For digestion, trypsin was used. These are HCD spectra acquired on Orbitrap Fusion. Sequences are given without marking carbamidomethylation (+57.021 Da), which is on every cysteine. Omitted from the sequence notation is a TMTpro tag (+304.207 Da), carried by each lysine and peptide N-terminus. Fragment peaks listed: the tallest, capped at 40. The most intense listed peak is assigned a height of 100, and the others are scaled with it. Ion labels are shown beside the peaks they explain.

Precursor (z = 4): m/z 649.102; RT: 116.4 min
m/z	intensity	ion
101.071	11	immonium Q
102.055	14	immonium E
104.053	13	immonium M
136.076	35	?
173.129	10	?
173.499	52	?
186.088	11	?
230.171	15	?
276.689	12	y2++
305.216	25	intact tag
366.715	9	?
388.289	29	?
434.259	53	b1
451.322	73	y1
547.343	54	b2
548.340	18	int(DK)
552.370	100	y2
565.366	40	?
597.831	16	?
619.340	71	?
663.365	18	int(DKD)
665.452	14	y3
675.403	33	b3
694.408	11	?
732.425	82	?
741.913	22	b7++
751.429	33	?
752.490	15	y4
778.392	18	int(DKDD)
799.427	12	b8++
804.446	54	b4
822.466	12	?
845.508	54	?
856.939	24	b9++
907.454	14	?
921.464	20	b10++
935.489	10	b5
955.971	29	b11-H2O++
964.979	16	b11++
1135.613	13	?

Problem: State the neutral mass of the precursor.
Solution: Multiplying (m/z − 1.00728) by 4 gives a neutral mass of 2592.379 Da.

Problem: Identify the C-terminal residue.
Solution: Lysine, symbol K.

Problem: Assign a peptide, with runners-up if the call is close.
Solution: ELQEMDKDDESLTK
Confidence: secure
Probable second peptide in the scan: DAQILYNAGENK/3 at m/z 648.69, with y2 at 565.366 | b3 at 619.340 | y3 at 694.408 | b4 at 732.425 | y4 at 751.429 | y5 at 822.466 | b5 at 845.508